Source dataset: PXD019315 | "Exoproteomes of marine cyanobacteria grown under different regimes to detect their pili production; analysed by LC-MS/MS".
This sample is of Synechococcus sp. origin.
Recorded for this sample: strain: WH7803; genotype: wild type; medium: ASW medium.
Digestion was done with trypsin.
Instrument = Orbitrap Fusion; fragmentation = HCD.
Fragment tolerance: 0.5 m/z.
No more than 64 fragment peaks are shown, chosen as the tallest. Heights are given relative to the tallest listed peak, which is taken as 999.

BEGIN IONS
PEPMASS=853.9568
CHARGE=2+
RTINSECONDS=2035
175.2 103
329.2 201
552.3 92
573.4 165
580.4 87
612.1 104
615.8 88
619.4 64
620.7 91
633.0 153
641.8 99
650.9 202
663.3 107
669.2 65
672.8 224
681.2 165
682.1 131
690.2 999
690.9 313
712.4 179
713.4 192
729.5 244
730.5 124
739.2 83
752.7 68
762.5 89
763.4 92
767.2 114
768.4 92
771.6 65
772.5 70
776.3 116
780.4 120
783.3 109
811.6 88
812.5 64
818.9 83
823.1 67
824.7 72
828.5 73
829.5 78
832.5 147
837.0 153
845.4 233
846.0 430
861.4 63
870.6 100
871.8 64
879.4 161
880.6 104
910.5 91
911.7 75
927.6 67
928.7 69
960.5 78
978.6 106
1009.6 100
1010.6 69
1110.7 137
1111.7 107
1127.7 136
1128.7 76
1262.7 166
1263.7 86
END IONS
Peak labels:
690.2 y(13)^2 or b(14)^2
729.5 y(6)
329.2 b(4) or y(3)
712.4 y(6)-NH3
681.2 b(8)
879.4 b(10)
633.0 y(11)^2
1110.7 y(10)-NH3
1127.7 y(10)
730.5 y(6) isotope
780.4 b(9)
767.2 b(16)^2
1111.7 y(10)-NH3 isotope
663.3 b(8)-H2O
978.6 b(11)
880.6 b(10) isotope
612.1 b(13)^2
175.2 y(1)
1009.6 y(9)-NH3
552.3 a(7)
910.5 y(8)-NH3
580.4 b(7)
960.5 b(11)-H2O
1128.7 y(10) isotope
828.5 y(7)
1010.6 y(9)-NH3 isotope
927.6 y(8)
861.4 b(10)-H2O
Suggested sequence: AAADGGHTVVVPFRPGR
Reliability: secure
Runners-up: -
Modified residues: none
Calculated monoisotopic mass: 1705.9012 Da
Mass error: -1.3 ppm
Cleavages seen: 8 of 16